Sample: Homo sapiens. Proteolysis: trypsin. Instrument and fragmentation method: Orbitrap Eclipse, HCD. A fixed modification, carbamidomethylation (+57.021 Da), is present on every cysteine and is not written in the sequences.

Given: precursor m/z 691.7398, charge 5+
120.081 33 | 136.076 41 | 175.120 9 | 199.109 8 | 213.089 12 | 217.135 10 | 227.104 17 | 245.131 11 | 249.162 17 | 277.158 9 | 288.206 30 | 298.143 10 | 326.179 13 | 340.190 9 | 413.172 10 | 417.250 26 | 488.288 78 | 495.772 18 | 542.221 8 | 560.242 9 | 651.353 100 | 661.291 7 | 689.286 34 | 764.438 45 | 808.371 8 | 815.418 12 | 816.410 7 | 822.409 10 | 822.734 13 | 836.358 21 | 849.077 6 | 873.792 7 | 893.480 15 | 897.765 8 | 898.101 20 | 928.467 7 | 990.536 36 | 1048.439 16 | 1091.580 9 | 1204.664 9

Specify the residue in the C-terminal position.
Arginine, i.e. R.

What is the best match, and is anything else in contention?
FPAEDEFPDLSAHNNHMAKVLTPELYAELR
P(correct): 0.99

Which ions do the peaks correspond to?
imm. F (120.081); imm. Y (136.076); y1 (175.120); TP internal (199.109); PD internal (213.089); a2 (217.135); PE internal (227.104); b2 (245.131); LY-CO internal (249.162); LY internal (277.158); y2 (288.206); PAE internal (298.143); y5++ (326.179); PEL internal (340.190); PAED internal (413.172); y3 (417.250); y4 (488.288); y8++ (495.772); b5 (560.242); y5 (651.353); a6 (661.291); b6 (689.286); y6 (764.438); b7 (836.358); y23+++ (873.792); y7 (893.480); b24+++ (897.765); b24+++ M+1 (898.101); y8 (990.536); b9 (1048.439); y9 (1091.580); y10 (1204.664)

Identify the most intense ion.
The signal at m/z 651.353 corresponds to y5, namely the last 5 residues (YAELR), charge 1+.

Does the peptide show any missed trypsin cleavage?
1, on the C-terminal side of K19.

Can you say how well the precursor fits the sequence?
The theoretical m/z is 691.7405, which gives an error of -1.1 ppm.

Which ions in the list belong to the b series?
b2, b5, b6, b7, b9 and b24.